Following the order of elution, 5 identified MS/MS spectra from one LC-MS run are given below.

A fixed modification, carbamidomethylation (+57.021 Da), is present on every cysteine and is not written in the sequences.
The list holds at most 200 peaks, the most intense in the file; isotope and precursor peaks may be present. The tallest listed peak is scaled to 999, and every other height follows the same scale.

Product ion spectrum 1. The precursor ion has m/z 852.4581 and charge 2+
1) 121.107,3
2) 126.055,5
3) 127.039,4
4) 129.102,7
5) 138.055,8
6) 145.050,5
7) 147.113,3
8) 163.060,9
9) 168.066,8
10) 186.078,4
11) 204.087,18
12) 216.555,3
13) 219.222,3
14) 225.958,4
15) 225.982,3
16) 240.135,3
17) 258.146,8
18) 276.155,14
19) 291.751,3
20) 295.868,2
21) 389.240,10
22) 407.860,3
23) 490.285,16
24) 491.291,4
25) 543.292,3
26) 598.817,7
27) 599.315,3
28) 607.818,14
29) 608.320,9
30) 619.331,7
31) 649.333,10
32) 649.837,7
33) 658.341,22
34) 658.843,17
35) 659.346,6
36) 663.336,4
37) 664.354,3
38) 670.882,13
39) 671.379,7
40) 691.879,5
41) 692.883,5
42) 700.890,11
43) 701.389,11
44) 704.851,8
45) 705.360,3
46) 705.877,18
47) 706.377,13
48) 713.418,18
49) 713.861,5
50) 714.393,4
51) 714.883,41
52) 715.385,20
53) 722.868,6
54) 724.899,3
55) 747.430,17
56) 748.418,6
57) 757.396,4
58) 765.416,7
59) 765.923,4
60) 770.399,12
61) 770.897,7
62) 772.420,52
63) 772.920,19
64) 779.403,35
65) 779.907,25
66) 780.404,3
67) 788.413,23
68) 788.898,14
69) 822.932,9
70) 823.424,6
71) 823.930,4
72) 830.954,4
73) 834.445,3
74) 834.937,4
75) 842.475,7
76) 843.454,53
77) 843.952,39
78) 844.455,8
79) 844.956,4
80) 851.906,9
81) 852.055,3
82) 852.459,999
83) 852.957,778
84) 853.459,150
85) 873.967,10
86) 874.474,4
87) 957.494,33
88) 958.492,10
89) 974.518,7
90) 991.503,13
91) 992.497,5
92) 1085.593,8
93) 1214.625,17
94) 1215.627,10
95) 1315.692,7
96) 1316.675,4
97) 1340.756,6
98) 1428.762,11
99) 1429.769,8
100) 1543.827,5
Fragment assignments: 147.11 -> y1, 276.16 -> y2, 389.24 -> y3, 490.29 -> y4, 619.33 -> y5, 747.43 -> y6, 843.45 -> b9, 957.49 -> b10, 1085.59 -> b11, 543.29 -> b11++, 1214.63 -> b12, 607.82 -> b12++, 1315.69 -> b13, 658.34 -> b13++, 1428.76 -> b14, 714.88 -> b14++, 779.40 -> b15++, 129.10 -> y1-H2O, 258.15 -> y2-H2O, 598.82 -> b12-H2O++, 649.33 -> b13-H2O++, 705.88 -> b14-H2O++, 770.40 -> b15-H2O++, 852.46 -> precursor++, 491.29 -> y4 isotope, 599.32 -> b12-H2O++ isotope, 608.32 -> b12++ isotope, 649.84 -> b13-H2O++ isotope, 658.84 -> b13++ isotope, 659.35 -> b13++ 2nd isotope, 706.38 -> b14-H2O++ isotope, 715.39 -> b14++ isotope, 770.90 -> b15-H2O++ isotope, 779.91 -> b15++ isotope, 780.40 -> b15++ 2nd isotope, 844.46 -> b9 isotope, 852.96 -> precursor++ isotope, 853.46 -> precursor++ 2nd isotope, 958.49 -> b10 isotope, 1215.63 -> b12 isotope, 1429.77 -> b14 isotope
Match: LASLNSTVGNKETLEK
Match probability: 0.90

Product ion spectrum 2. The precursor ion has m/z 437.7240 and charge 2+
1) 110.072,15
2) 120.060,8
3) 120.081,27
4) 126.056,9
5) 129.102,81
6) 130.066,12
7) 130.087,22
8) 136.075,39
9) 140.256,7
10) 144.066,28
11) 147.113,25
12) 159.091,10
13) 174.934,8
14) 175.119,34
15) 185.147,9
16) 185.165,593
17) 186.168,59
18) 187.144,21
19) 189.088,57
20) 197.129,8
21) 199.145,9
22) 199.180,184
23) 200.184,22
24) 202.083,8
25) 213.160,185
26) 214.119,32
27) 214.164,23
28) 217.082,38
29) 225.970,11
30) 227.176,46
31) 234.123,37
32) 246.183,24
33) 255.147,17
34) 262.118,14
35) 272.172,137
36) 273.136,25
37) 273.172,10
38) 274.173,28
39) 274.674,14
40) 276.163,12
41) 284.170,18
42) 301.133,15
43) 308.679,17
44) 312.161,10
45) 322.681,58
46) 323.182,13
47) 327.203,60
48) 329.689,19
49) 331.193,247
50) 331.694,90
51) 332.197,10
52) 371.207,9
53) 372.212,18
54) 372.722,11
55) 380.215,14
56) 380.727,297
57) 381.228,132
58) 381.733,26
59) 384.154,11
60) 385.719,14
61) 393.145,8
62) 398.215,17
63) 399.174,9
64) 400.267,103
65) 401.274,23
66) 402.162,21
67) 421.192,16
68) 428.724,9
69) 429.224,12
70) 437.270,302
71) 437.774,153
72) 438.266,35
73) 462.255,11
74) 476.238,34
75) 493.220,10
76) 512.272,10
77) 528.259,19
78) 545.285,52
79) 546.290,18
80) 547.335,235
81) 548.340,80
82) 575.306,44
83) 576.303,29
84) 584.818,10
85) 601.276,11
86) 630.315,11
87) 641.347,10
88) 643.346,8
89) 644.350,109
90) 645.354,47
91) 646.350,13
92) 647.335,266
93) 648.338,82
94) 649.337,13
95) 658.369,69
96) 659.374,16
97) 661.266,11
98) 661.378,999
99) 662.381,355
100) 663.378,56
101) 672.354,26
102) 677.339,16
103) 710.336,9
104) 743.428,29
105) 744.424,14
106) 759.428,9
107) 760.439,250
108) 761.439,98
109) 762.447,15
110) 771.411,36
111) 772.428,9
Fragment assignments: 147.11 -> y1, 284.17 -> y2, 398.22 -> y3, 545.29 -> y4, 658.37 -> y5, 329.69 -> y5++, 380.22 -> y6++, 217.08 -> b2, 129.10 -> y1-H2O, 130.09 -> y1-NH3, 528.26 -> y4-NH3, 641.35 -> y5-NH3, 371.21 -> y6-H2O++, 312.16 -> b3-H2O, 710.34 -> b6-H2O, 189.09 -> a2, 428.72 -> precursor-H2O++, 110.07 -> Imm-H, 120.08 -> Imm-F, 546.29 -> y4 isotope, 659.37 -> y5 isotope
Match: DTLFNHK
Match probability: 0.90

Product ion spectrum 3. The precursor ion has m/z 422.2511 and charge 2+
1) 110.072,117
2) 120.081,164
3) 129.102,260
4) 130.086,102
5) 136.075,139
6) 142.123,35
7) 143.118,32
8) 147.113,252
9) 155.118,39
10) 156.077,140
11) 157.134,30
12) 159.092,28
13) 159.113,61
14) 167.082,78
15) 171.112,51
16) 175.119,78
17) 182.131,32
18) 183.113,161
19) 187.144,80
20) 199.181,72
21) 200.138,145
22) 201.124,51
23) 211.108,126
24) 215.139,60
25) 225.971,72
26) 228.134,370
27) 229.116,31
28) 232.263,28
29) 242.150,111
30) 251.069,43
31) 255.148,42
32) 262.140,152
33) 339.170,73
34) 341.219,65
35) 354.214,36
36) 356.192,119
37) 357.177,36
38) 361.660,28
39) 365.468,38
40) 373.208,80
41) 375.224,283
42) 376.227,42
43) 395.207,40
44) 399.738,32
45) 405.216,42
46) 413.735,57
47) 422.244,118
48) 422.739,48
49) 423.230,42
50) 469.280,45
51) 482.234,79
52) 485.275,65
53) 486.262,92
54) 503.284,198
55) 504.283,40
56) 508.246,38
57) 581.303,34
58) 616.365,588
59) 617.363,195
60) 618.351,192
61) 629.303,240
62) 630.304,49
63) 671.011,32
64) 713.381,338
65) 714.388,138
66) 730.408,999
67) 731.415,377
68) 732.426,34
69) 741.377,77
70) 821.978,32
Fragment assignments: 147.11 -> y1, 262.14 -> y2, 375.22 -> y3, 503.28 -> y4, 616.37 -> y5, 730.41 -> y6, 228.13 -> b2, 341.22 -> b3, 469.28 -> b4, 129.10 -> y1-H2O, 130.09 -> y1-NH3, 485.28 -> y4-H2O, 713.38 -> y6-NH3, 211.11 -> b2-NH3, 200.14 -> a2, 413.74 -> precursor-NH3++, 201.12 -> LD-CO internal, 229.12 -> LD internal, 242.15 -> LQ internal, 356.19 -> NLQ internal, 357.18 -> QLD internal, 376.23 -> y3 isotope, 504.28 -> y4 isotope, 617.36 -> y5 isotope, 714.39 -> y6-NH3 isotope, 731.42 -> y6 isotope
Match: INLQLDK
Match probability: 0.99

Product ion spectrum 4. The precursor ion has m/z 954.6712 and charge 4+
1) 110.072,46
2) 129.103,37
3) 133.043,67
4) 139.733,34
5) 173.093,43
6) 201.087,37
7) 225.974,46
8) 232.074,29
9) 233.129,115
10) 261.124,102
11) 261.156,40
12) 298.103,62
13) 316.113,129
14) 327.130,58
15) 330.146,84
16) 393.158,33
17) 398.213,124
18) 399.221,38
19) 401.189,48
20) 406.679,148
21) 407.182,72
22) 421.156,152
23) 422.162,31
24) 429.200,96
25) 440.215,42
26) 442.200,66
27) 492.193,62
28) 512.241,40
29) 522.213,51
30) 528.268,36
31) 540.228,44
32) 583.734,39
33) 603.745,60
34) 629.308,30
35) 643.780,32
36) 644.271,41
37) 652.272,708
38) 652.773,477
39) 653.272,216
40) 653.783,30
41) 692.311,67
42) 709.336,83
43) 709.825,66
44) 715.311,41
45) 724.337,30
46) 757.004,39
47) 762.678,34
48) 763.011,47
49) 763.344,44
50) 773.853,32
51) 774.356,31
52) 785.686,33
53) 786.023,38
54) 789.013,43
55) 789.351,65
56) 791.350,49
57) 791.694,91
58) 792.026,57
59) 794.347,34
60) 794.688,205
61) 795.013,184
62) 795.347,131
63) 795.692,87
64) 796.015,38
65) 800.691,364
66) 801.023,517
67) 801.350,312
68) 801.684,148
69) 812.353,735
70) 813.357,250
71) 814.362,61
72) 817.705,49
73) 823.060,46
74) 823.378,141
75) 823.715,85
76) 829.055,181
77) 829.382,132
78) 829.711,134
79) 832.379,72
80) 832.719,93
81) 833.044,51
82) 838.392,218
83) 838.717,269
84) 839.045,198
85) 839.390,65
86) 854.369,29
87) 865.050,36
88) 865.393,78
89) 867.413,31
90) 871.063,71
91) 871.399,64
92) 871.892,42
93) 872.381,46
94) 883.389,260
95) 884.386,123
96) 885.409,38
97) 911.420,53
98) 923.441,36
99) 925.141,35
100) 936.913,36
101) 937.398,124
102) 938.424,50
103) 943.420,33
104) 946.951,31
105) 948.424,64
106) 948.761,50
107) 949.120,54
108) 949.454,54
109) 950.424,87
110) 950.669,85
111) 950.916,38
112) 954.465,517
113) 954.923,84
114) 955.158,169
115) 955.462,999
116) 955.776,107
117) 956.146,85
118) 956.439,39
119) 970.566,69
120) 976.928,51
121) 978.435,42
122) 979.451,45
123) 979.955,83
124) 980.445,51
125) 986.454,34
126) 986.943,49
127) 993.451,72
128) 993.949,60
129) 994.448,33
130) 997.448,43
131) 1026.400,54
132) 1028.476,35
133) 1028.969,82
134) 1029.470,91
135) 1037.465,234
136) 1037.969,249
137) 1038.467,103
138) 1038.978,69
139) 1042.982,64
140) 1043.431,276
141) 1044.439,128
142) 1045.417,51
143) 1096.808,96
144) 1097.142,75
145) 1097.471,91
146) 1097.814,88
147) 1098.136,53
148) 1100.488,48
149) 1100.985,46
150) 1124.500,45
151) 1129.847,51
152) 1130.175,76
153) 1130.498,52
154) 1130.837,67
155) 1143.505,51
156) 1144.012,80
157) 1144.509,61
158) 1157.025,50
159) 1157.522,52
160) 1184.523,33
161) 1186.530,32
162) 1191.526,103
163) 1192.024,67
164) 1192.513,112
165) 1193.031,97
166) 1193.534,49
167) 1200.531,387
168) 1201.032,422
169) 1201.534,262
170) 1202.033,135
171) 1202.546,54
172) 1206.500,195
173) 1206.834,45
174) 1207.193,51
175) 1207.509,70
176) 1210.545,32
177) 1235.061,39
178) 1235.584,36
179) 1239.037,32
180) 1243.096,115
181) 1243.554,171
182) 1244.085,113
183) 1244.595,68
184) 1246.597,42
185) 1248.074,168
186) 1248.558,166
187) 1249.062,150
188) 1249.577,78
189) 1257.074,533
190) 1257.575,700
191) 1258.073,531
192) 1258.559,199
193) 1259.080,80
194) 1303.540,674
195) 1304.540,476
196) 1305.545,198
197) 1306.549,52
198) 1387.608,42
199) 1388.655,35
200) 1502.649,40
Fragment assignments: 261.16 -> y3, 398.21 -> y4, 715.31 -> y7, 812.35 -> y8, 406.68 -> y8++, 883.39 -> y9, 442.20 -> y9++, 1043.43 -> y10, 522.21 -> y10++, 1206.50 -> y11, 603.75 -> y11++, 1303.54 -> y12, 652.27 -> y12++, 1096.81 -> y30+++, 1129.85 -> y31+++, 201.09 -> b2, 316.11 -> b3, 429.20 -> b4, 528.27 -> b5, 629.31 -> b6, 867.41 -> b8, 709.34 -> b13++, 911.42 -> b17++, 979.96 -> b18++, 1037.47 -> b19++, 724.34 -> b20+++, 1143.51 -> b21++, 762.68 -> b21+++, 1200.53 -> b22++, 800.69 -> b22+++, 1257.07 -> b23++, 838.39 -> b23+++, 978.44 -> b26+++, 1502.65 -> b27++, 129.10 -> y1-H2O, 794.35 -> y8-H2O, 865.39 -> y9-H2O, 1026.40 -> y10-NH3, 298.10 -> b3-H2O, 1028.48 -> b19-H2O++, 1028.97 -> b19-NH3++, 1191.53 -> b22-H2O++, 1248.07 -> b23-H2O++, 1248.56 -> b23-NH3++, 173.09 -> a2, 950.42 -> precursor-NH3++++, 232.07 -> CA internal, 233.13 -> PY-CO internal, 261.12 -> PY internal, 327.13 -> PDN internal, 399.22 -> ADLV internal, 421.16 -> PYC internal, 440.22 -> PDNI internal, 492.19 -> PYCA internal, 110.07 -> Imm-H, 133.04 -> Imm-C(cam), 407.18 -> y8++ isotope, 422.16 -> PYC internal isotope, 652.77 -> y12++ isotope, 653.27 -> y12++ 2nd isotope, 763.01 -> b21+++ isotope, 763.34 -> b21+++ 2nd isotope, 801.02 -> b22+++ isotope, 813.36 -> y8 isotope, 814.36 -> y8 2nd isotope, 884.39 -> y9 isotope, 950.67 -> precursor-NH3++++ isotope, 950.92 -> precursor-NH3++++ 2nd isotope, 1029.47 -> b19-NH3++ isotope, 1037.97 -> b19++ isotope, 1038.47 -> b19++ 2nd isotope, 1044.44 -> y10 isotope, 1097.14 -> y30+++ isotope, 1097.47 -> y30+++ 2nd isotope, 1097.81 -> y30+++ 3rd isotope, 1130.18 -> y31+++ isotope, 1144.01 -> b21++ isotope, 1144.51 -> b21++ 2nd isotope, 1192.02 -> b22-H2O++ isotope, 1201.03 -> b22++ isotope, 1201.53 -> b22++ 2nd isotope, 1202.03 -> b22++ 3rd isotope, 1207.51 -> y11 isotope, 1249.06 -> b23-NH3++ isotope, 1257.58 -> b23++ isotope, 1258.07 -> b23++ 2nd isotope, 1304.54 -> y12 isotope, 1305.55 -> y12 2nd isotope, 1306.55 -> y12 3rd isotope
Match: EADLVTTHELGHNFGAEHDPDNIPYCAPSDDHGGK
Match probability: 0.99

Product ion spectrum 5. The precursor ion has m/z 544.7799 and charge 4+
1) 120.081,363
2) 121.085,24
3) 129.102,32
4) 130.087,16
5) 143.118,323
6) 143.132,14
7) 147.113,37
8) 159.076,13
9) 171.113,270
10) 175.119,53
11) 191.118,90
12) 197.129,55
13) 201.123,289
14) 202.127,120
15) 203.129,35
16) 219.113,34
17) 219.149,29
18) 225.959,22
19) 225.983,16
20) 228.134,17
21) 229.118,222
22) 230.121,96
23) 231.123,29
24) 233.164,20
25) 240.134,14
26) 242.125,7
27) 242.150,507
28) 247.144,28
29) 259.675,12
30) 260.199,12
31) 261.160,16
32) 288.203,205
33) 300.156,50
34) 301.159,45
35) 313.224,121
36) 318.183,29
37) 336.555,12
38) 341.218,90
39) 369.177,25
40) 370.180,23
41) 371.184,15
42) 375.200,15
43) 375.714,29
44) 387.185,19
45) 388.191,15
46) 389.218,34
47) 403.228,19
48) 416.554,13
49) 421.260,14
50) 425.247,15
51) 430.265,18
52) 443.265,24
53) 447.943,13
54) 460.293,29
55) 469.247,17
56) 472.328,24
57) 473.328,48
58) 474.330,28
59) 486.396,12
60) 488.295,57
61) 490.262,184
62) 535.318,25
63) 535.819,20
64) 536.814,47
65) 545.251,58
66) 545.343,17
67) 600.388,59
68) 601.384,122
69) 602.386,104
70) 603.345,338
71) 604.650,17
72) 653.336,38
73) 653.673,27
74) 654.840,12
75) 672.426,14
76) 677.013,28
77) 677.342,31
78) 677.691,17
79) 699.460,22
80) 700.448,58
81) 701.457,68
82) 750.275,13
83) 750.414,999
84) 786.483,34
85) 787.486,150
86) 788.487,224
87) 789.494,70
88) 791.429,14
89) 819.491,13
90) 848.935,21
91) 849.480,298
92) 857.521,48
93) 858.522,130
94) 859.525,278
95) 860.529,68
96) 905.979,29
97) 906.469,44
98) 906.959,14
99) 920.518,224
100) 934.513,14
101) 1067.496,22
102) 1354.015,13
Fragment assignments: 147.11 -> y1, 260.20 -> y2, 601.38 -> y5, 672.43 -> y6, 819.49 -> y7, 934.51 -> y8, 791.43 -> y13++, 848.94 -> y14++, 905.98 -> y15++, 653.34 -> y16+++, 677.01 -> y17+++, 219.11 -> b2, 129.10 -> y1-H2O, 130.09 -> y1-NH3, 191.12 -> a2, 120.08 -> Imm-F, 121.09 -> Imm-F isotope, 653.67 -> y16+++ isotope, 677.34 -> y17+++ isotope
Match: FAFNDEFKDKDFAIEVIK
Match probability: 0.90
Probably co-isolated: DLASVQALLR (2+), giving 175.12 -> y1, 229.12 -> b2, 288.20 -> y2, 300.16 -> b3, 387.19 -> b4, 786.48 -> y7, 857.52 -> y8

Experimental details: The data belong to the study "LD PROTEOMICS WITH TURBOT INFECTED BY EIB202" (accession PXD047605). Biological source: Scophthalmus maximus. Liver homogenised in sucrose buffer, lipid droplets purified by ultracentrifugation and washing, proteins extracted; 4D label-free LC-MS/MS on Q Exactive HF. Conditions of this sample: material: liver lipid droplets; time: 48 hours post-injection; treatment: PBS injection (control). Proteolysis: trypsin. MS instrument: Q Exactive HF | fragmentation: HCD.